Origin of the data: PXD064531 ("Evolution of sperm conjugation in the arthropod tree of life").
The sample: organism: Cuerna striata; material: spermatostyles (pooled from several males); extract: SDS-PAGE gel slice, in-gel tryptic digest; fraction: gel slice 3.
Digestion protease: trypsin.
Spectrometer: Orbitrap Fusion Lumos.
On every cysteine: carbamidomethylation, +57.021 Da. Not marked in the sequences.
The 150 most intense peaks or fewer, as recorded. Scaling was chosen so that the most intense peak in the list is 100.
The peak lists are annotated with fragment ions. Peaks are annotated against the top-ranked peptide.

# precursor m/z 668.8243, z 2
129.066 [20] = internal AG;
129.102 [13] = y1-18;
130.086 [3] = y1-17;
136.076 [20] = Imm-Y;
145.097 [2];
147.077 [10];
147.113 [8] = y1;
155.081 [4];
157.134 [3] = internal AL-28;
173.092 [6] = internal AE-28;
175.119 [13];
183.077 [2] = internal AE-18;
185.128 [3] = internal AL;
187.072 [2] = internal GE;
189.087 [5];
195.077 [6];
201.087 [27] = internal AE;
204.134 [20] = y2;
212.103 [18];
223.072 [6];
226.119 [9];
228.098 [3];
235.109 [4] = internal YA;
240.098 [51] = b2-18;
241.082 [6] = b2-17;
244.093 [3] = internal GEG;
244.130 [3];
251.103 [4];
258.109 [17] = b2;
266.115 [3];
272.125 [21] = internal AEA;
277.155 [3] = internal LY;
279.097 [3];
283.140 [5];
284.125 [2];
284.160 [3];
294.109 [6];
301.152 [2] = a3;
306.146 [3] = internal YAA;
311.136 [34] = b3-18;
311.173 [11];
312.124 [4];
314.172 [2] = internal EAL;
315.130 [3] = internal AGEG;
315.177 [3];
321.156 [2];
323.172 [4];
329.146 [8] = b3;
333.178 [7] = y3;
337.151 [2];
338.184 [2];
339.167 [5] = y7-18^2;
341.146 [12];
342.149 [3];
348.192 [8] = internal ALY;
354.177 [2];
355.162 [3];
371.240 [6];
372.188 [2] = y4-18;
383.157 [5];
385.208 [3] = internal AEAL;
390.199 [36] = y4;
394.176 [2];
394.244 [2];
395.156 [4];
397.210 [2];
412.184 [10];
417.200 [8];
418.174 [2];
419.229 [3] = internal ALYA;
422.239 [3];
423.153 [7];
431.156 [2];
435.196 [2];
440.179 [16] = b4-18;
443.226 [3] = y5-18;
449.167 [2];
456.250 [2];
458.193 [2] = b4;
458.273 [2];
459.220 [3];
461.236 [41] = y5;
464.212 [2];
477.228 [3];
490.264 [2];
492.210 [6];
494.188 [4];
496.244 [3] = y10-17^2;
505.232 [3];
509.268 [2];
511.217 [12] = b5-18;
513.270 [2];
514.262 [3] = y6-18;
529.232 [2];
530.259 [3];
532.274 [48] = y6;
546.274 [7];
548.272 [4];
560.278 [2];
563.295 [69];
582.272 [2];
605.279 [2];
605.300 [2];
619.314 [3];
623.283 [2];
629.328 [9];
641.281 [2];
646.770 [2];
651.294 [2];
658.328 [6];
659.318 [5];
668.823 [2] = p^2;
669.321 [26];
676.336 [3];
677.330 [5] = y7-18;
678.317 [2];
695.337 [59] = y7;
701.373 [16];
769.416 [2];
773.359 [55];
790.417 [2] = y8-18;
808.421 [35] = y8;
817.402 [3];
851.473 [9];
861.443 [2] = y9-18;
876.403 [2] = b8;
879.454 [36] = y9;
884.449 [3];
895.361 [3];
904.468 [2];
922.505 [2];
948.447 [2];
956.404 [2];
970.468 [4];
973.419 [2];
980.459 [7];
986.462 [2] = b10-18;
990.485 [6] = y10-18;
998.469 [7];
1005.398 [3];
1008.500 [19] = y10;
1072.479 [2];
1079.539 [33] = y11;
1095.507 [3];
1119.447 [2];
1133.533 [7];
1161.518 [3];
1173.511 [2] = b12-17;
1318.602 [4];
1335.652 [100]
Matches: {"EQAEALYAAGEGK": "almost certain"}
Precursor error: +2.5 ppm
Source protein: Annexin (g.32834, A0A1B6FG98)